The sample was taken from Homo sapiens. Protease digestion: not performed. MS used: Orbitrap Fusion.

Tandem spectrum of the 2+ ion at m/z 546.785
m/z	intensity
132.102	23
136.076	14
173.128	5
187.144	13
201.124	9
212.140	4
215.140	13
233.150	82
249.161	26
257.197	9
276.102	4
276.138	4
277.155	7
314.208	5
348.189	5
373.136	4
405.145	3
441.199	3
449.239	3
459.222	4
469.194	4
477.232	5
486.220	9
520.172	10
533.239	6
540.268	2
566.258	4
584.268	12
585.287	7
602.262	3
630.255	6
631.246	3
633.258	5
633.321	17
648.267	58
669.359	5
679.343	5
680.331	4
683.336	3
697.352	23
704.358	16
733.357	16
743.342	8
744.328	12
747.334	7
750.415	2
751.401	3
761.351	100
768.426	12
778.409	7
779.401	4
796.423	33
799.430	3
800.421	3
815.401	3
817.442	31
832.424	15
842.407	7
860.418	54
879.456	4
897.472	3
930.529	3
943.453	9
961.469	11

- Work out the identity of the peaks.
  b(6) (761.351), y(2) (233.150), b(5) (648.267), b(7) (860.418), b(7)-CH4SO (796.423), b(6)-CH4SO (697.352), y(1) (132.102), a(6) (733.357), a(7) (832.424), y(2)-H2O (215.140), b(6)-NH3 (744.328), b(5)-CH4SO (584.268), b(8) (961.469), int M(ox)QED (520.172), int VT (201.124), int QEDL (486.220), b(8)-H2O (943.453), b(6)-H2O (743.342), b(7)-H2O (842.407), b(4) (533.239), b(5)-H2O (630.255), int VT-CO (173.128), y(3)-H2O (314.208), int QED (373.136), int M(ox)Q (276.102), b(2)-CH4SO (212.140), b(2) (276.138), b(5)-NH3 (631.246), int M(ox)QE (405.145), b(8)-CH4SO (897.472)

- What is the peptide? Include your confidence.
  KM(ox)QEDLVTL
P(correct): 99%

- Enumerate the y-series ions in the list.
  y1 and y2.

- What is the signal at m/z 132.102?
  The m/z 132.102 peak is y(1), meaning the last residue (L), charge 1+.